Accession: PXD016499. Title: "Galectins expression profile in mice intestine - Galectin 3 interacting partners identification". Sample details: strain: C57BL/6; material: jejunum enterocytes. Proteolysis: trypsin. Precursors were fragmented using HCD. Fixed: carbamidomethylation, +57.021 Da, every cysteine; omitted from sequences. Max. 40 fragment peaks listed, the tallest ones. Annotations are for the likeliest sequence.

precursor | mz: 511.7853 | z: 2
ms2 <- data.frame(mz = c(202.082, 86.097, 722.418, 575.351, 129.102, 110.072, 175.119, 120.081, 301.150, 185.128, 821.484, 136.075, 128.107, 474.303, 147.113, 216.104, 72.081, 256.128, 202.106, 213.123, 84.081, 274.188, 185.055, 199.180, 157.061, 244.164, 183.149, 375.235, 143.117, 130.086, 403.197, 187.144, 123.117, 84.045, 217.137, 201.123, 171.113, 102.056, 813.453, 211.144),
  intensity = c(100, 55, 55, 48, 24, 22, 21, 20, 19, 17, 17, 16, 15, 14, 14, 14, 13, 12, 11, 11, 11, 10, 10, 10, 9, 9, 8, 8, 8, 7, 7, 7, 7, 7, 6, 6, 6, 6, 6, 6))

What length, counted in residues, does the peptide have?
9 amino acid residues.

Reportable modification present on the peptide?
No, nothing to report.

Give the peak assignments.
175.12 (y1), 375.24 (y3), 474.30 (y4), 575.35 (y5), 722.42 (y6), 821.48 (y7), 202.08 (b2), 301.15 (b3), 185.06 (b2-NH3), 201.12 (internal TV), 72.08 (imm V), 120.08 (imm F)

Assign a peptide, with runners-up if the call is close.
SNVFTVVTR (99%)

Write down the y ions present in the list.
y1, y3, y4, y5, y6 and y7.

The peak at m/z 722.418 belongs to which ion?
At m/z 722.418 the ion is y6, which denotes the last 6 residues (FTVVTR), charge 1+.